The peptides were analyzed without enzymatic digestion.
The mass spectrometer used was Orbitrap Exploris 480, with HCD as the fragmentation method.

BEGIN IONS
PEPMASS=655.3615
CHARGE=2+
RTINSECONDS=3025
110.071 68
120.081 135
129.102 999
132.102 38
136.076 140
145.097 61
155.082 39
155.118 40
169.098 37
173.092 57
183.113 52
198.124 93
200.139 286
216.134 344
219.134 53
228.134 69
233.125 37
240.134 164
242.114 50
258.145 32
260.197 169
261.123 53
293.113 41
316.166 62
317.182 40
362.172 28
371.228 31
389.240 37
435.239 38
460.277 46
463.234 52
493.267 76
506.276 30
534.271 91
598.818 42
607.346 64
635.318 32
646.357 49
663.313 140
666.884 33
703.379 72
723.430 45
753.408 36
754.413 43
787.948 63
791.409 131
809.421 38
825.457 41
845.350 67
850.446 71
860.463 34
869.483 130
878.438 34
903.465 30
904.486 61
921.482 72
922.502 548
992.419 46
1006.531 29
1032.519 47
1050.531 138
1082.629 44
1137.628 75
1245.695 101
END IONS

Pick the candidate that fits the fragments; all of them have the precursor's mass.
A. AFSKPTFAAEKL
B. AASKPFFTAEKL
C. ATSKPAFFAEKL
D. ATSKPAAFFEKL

Final answer: C, ATSKPAFFAEKL. How many b and y ions match? 7 for A, 7 for B, 14 for C and 10 for D.

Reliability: secure, 99%
Annotation: y8 at 922.502 | y2 at 260.197 | int. PAFFAE at 663.313 | b10 at 1050.531 | F immonium at 120.081 | int. PAFFA at 534.271 | y10 at 1137.628 | b9 at 921.482 | b7 at 703.379 | b8 at 850.446 | y5 at 607.346 | int. PAF at 316.166 | y8-H2O at 904.486 | a2 at 145.097 | b2 at 173.092 | int. PAFF at 463.234 | b3-H2O at 242.114 | precursor-H2O²⁺ at 646.357 | b10-H2O at 1032.519 | y4 at 460.277 | y6 at 754.413 | y7 at 825.457 | int. TSK at 317.182 | b2-H2O at 155.082 | y1 at 132.102 | y3 at 389.240 | y3-H2O at 371.228 | b9-H2O at 903.465